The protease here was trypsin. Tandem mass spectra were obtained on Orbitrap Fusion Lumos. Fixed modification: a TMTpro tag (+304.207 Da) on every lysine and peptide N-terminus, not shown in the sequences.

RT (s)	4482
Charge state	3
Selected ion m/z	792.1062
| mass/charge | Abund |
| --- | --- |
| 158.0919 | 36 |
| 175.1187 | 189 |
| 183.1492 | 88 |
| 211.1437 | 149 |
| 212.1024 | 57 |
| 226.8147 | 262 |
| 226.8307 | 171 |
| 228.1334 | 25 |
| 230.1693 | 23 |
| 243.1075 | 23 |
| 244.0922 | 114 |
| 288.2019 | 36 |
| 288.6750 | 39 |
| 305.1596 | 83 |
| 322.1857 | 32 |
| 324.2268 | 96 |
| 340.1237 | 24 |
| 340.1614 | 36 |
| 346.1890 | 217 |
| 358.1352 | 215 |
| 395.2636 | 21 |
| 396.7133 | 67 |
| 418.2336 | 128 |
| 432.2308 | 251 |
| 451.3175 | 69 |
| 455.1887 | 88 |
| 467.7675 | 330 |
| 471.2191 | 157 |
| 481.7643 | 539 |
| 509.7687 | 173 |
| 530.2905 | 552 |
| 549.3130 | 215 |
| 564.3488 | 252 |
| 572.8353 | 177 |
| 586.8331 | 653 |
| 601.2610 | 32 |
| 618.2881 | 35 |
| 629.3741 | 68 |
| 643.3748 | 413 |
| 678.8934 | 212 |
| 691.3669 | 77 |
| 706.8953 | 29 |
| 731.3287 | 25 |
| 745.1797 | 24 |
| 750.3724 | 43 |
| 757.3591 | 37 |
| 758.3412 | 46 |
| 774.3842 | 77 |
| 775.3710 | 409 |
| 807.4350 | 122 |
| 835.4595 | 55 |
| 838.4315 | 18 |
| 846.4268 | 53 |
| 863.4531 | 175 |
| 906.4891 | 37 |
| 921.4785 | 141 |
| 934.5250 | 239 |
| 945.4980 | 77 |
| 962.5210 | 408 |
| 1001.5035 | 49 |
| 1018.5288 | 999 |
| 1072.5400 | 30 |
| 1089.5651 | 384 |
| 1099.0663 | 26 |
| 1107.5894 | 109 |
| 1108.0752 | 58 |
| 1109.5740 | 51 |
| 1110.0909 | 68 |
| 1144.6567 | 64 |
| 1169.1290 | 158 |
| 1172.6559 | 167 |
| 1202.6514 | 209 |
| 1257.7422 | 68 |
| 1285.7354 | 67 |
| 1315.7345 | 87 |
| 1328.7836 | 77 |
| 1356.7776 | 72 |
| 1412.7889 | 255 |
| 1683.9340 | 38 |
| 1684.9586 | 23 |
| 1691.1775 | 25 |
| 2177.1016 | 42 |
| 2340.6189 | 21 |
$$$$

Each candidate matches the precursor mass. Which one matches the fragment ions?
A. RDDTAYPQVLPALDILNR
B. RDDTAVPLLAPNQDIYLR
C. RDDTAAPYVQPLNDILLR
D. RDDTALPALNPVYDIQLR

It is B, RDDTAVPLLAPNQDIYLR.

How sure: 0.99
Ion assignments: y1-NH3 158.0919, y1 175.1187, int. PL-CO 183.1492, int. PL 211.1437, int. PN 212.1024, int. NQ 243.1075, int. QD 244.0922, y2 288.2019, b2++ 288.6750, int. PLL 324.2268, int. PNQ 340.1614, b3++ 346.1890, int. NQD 358.1352, int. PLLA 395.2636, b4++ 396.7133, b5++ 432.2308, int. PNQD 455.1887, int. NQDI 471.2191, b6++ 481.7643, y8++ 509.7687, b7++ 530.2905, y4 564.3488, b8++ 586.8331, b9++ 643.3748, b10++ 678.8934, b3 691.3669, y12++ 706.8953, y6 807.4350, a5 835.4595, b5-NH3 846.4268, b5 863.4531, y7 921.4785, a6 934.5250, b6-NH3 945.4980, b6 962.5210, y8-NH3 1001.5035, y8 1018.5288, y9-NH3 1072.5400, y9 1089.5651, a8 1144.6567, b8 1172.6559, y10 1202.6514, a9 1257.7422, b9 1285.7354, y11 1315.7345, a10 1328.7836, b10 1356.7776, y12 1412.7889, y15 1683.9340